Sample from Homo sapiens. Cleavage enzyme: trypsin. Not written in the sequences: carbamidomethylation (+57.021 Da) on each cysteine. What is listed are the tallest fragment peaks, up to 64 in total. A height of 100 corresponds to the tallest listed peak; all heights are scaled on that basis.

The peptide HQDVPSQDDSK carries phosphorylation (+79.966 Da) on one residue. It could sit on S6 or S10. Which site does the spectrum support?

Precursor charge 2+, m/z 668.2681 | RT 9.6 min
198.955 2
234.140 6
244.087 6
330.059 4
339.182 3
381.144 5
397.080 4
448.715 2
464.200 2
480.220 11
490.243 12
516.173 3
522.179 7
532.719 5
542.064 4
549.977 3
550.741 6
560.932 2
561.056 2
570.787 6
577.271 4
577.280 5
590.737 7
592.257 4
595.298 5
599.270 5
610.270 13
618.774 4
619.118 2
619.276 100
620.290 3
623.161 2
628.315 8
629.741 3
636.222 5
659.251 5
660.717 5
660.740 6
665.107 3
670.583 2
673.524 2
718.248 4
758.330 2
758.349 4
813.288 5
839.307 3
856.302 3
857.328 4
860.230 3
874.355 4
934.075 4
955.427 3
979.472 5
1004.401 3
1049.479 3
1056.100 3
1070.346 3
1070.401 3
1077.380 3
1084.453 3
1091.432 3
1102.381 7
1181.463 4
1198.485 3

It is on S6, making the peptide HQDVPS(+79.97)QDDSK. The observation of y2 at 234.140, y5 at 592.257 and b9 at 1102.381 is consistent with S6 and inconsistent with S10.

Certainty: near certain
Marked peaks:
234.14	y2
464.20	y4
592.26	y5
856.30	y7
1070.40	y9
480.22	b4
577.27	b5
1102.38	b9
758.33	y7-H3PO4
550.74	y10-H3PO4++
590.74	y10-H2O++
1004.40	b9-H3PO4
1091.43	b10-H3PO4
619.28	prec-H3PO4++
659.25	prec-H2O++